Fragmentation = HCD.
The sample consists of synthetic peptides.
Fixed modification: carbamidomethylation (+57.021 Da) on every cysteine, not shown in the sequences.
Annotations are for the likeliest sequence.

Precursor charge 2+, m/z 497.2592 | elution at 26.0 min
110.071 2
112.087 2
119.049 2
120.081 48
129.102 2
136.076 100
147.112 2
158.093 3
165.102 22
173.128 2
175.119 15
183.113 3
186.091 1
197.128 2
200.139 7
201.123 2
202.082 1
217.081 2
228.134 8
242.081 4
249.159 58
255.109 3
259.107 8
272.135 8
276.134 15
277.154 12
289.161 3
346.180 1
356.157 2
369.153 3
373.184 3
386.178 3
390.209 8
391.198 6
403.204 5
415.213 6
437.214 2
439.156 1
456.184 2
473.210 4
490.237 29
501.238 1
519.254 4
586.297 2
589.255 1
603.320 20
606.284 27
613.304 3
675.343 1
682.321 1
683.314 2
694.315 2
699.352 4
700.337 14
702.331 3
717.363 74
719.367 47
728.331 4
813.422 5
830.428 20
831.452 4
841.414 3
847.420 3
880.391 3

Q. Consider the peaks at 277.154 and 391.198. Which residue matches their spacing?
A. gap=114.044; residue=asparagine (N); residue mass=114.043

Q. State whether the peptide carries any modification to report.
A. Nope.

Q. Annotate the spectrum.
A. 175.119 -> y1 +R | 289.161 -> y2 +N | 403.204 -> y3 +N | 490.237 -> y4 +S | 603.320 -> y5 +L | 717.363 -> y6 +N | 277.154 -> b2 +YL | 391.198 -> b3 +N | 158.093 -> y1-NH3 | 272.135 -> y2-NH3 | 386.178 -> y3-NH3 | 473.210 -> y4-NH3 | 586.297 -> y5-NH3 | 699.352 -> y6-H2O | 700.337 -> y6-NH3 | 813.422 -> y7-NH3 | 373.184 -> b3-H2O | 249.159 -> a2 | 173.128 -> internal LS-CO | 183.113 -> internal LS-H2O | 200.139 -> internal LN-CO | 201.123 -> internal LS | 202.082 -> internal SN | 228.134 -> internal LN | 112.087 -> imm(R-NH3) | 136.076 -> imm(Y)

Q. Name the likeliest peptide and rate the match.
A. YLNLSNNR [near certain, 99%]

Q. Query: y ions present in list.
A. y1, y2, y3, y4, y5 and y6.

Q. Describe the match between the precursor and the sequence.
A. The computed m/z is 497.2592; the error is therefore -0.1 ppm.

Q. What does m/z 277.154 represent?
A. At m/z 277.154: b2, corresponding to the first 2 residues (YL), charge 1+.